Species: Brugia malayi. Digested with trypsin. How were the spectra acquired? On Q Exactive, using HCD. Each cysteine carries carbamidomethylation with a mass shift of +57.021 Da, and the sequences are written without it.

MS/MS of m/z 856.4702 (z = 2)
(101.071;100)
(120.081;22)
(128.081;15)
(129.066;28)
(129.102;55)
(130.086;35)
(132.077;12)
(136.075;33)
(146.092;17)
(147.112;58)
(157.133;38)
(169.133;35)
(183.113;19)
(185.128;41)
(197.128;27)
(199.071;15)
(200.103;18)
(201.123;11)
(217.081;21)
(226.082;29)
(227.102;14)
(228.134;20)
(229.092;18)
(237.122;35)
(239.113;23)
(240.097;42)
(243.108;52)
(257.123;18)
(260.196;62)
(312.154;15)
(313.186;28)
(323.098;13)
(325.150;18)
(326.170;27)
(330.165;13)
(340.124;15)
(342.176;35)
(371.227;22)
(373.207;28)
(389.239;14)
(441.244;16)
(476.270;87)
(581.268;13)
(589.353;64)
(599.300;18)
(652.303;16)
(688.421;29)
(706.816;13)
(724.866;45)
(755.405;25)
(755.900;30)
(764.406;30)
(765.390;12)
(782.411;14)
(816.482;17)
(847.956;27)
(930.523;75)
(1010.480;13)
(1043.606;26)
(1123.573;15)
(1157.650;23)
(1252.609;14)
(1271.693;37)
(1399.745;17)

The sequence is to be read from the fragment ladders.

The precursor ion at m/z 856.4702 carries charge 2+, so its neutral mass is 1710.926 Da.

Series: y; read from: C-terminus; start: water plus a proton (19.018):
y1 147.112: +128.094 = K
y2 260.196: +113.084 = L/I
y3 389.239: +129.043 = E
y4 476.270: +87.031 = S
y5 589.353: +113.083 = L/I
y6 688.421: +99.068 = V
y7 816.482: +128.061 = Q
y8 930.523: +114.041 = N
y9 1043.606: +113.083 = L/I
y10 1157.650: +114.044 = N
y11 1271.693: +114.043 = N
y12 1399.745: +128.052 = Q
Intact peptide (MH+) less the final y ion: 312.19 = possibly R + R

The b-ion series, read from the N-terminus, with a start of 1.007 (one proton):
b2 185.128: +184.121 = a gap that fits A + L/I (order open)
b3 313.186: +128.058 = Q
b4 441.244: +128.058 = Q
b 782.411: +341.167 = unidentified residues
b 1123.573: +341.162 = unidentified residues

These steps get as far as <gap 184.121>QQNNLNQVLSELK, leaving the gaps open. L = Leu or Ile.

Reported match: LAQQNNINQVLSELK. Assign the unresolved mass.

184.121: LA, 184.121 by calculation
Calculated mass 1710.926 Da; observed 1710.926 Da.

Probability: 99%
Peak identities: {"imm Q": 101.071, "y1-H2O": 129.102, "y1-NH3": 130.086, "y1": 147.112, "a2": 157.133, "int. LS-H2O": 183.113, "b2": 185.128, "int. SE-H2O": 199.071, "int. AQ": 200.103, "int. LS": 201.123, "int. SE": 217.081, "int. NI": 228.134, "int. NN": 229.092, "int. QN": 243.108, "int. QQ": 257.123, "y2": 260.196, "int. LSE-H2O": 312.154, "b3": 313.186, "int. LSE": 330.165, "int. NNI": 342.176, "y3-H2O": 371.227, "y3": 389.239, "b4": 441.244, "y4": 476.270, "y5": 589.353, "b6-NH3": 652.303, "y6": 688.421, "y13-H2O(2+)": 755.405, "y13-NH3(2+)": 755.900, "y13(2+)": 764.406, "b7-NH3": 765.390, "b7": 782.411, "y7": 816.482, "prec-NH3(2+)": 847.956, "y8": 930.523, "y9": 1043.606, "b10": 1123.573, "y10": 1157.650, "y11": 1271.693, "y12": 1399.745}